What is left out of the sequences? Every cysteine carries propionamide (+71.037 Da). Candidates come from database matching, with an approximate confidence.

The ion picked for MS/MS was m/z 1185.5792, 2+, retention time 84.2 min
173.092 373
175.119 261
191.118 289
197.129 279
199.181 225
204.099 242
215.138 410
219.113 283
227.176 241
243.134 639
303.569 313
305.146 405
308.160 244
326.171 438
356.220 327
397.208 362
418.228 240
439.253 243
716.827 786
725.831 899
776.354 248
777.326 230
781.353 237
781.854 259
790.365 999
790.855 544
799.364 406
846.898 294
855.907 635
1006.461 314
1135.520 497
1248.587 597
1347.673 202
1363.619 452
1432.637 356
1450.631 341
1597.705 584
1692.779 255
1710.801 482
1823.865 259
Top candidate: AFEEWNKTELDSFLIEITAN (prob. 99%)
Formula: C108H160N24O36; Error: +0.5 ppm; Backbone bonds with an ion: 13 of 19; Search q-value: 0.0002; Protein: 6-phosphogluconate dehydrogenase, decarboxylating (PGD, A0A3S5ZPM3); Protein positions: 295-314
Interpreted peaks: 204.099 is y2 | 305.146 is y3 | 418.228 is y4 | 219.113 is b2 | 777.326 is b6 | 1006.461 is b8 | 1135.520 is b9 | 1248.587 is b10 | 1363.619 is b11 | 1450.631 is b12 | 725.831 is b12++ | 1597.705 is b13 | 799.364 is b13++ | 1710.801 is b14 | 855.907 is b14++ | 1823.865 is b15 | 1347.673 is y12-NH3 | 1432.637 is b12-H2O | 716.827 is b12-H2O++ | 790.365 is b13-H2O++ | 790.855 is b13-NH3++ | 1692.779 is b14-H2O | 846.898 is b14-H2O++ | 191.118 is a2 | 173.092 is int. TA | 197.129 is int. IT-H2O | 199.181 is int. LI-CO | 215.138 is int. IT | 227.176 is int. LI | 243.134 is int. EL | 356.220 is int. LIE

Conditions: This sample is of Bos taurus origin. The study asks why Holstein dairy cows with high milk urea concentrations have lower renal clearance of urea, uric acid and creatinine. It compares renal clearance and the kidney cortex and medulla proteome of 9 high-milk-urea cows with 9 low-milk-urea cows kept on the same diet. Experimental condition: strain: German Holstein; material: kidney cortex and medulla; medium: total mixed ration, 15% crude protein. Proteins were cut into peptides with trypsin. Run on Q Exactive HF.